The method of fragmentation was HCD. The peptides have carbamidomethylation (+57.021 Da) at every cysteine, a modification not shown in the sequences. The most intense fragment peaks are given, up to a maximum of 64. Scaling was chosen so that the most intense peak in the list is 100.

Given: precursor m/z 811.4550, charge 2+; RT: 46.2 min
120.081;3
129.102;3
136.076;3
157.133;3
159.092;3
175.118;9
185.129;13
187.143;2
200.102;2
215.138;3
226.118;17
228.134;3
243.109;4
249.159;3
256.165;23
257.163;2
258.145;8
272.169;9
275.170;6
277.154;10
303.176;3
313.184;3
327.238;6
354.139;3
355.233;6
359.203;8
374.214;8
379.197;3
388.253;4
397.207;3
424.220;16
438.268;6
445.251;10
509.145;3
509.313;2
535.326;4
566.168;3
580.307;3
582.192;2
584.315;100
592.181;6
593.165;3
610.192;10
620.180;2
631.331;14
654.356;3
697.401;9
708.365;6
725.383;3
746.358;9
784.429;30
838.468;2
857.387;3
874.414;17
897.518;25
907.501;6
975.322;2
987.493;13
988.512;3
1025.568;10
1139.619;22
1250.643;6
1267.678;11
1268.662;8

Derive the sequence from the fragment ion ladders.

Neutral mass 1620.895 Da (precursor m/z 811.4550, 2+).

With water plus a proton (19.018) as the starting point, the y ladder from the C-terminus reads:
y1 175.118: +156.100 = R
y2 272.169: +97.051 = P
y3 359.203: +87.034 = S
y5 584.315: +225.112 = maybe P + Q; order not shown
y6 697.401: +113.086 = L/I
y7 784.429: +87.028 = S
y8 897.518: +113.089 = L/I
y9 1025.568: +128.050 = Q
y10 1139.619: +114.051 = N
y11 1267.678: +128.059 = Q
Last y -> MH+ (whole peptide): 354.22 = an unresolved gap

b fragments, read from the N-terminus, starting with one proton (1.007):
b2 185.129: +184.122 = maybe A + L/I; order not shown
b3 256.165: +71.036 = A
b4 355.233: +99.068 = V
b ion 725.383: +370.150 = an unresolved gap
b ion 838.468: +113.085 = L/I

Reading, N- to C-terminus: (184.122 Da)AVQNQLSL(225.112 Da)SPR (unresolved stretches are given as masses). Any L could be I.

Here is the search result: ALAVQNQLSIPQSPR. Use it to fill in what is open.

AL weighs 184.121, for the gap of 184.122.
PQ weighs 225.111, for the gap of 225.112.
Peptide mass: 1620.895 Da (calculated).

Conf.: near certain
Fragment assignments:
y5	584.32
y7	784.43
y8	897.52
b3	256.17
y10	1139.62
PQ internal	226.12
b2	185.13
y11	1267.68
y9	1025.57
y6	697.40
y2	272.17
y1	175.12
y3	359.20
b9-H2O	907.50
a4	327.24
y11-NH3	1250.64
b7-NH3	708.37
b4	355.23
QN internal	243.11
VQ internal	228.13
b7	725.38
a2	157.13
b6-NH3	580.31
b8	838.47